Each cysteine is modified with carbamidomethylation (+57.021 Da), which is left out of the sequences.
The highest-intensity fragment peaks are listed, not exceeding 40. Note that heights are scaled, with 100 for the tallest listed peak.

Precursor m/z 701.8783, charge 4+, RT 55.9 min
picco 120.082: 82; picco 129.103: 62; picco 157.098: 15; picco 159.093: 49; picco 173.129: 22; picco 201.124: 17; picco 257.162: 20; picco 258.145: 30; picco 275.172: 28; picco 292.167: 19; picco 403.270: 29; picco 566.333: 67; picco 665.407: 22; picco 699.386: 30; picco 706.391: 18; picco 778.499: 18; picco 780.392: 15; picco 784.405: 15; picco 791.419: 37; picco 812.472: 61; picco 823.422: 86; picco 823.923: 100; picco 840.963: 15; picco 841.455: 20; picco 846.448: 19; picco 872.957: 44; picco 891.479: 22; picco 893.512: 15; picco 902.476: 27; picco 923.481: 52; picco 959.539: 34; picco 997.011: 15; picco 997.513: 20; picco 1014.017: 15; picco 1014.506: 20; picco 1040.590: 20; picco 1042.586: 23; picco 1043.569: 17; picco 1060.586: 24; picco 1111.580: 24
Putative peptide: VGLWKDIFTVSM(ox)NEKFDLVYKQK
Match confidence: 99%
Modifications: oxidation on M12 | Molecular formula: C131H202N30O36S | Precursor mass error: +7.9 ppm | Intensity explained: 92% | Bonds covered: 15 of 22 | Protein's organism: Homo sapiens
Peak identities:
- y2 +QK, 275.172
- y3 +K, 403.270
- y4 +Y, 566.333
- y5 +V, 665.407
- y7 +DL, 893.512
- y8 +F, 1040.590
- y11++ +NEK, 706.391
- y13++ +SM(ox), 823.422
- y14++ +V, 872.957
- y15++ +T, 923.481
- y16++ +F, 997.011
- y22+++, 902.476
- b2 +VG, 157.098
- b6, 699.386
- b7 +I, 812.472
- b8 +F, 959.539
- b9 +T, 1060.586
- b17++, 1014.017
- y2-H2O, 257.162
- y2-NH3, 258.145
- y13-CH4SO++, 791.419
- y14-CH4SO++, 840.963
- y15-CH4SO++, 891.479
- b9-H2O, 1042.586
- b9-NH3, 1043.569
- b19-NH3++, 1111.580
- a2, 129.103
- internal-TV-CO, 173.129
- internal-TV, 201.124
- internal-YK, 292.167
- imm. F, 120.082
- imm. W, 159.093
- y13++ 13C, 823.923
- y16++ 13C, 997.513

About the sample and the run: Sample: Homo sapiens. Protease: trypsin. Tandem mass spectra were obtained by HCD.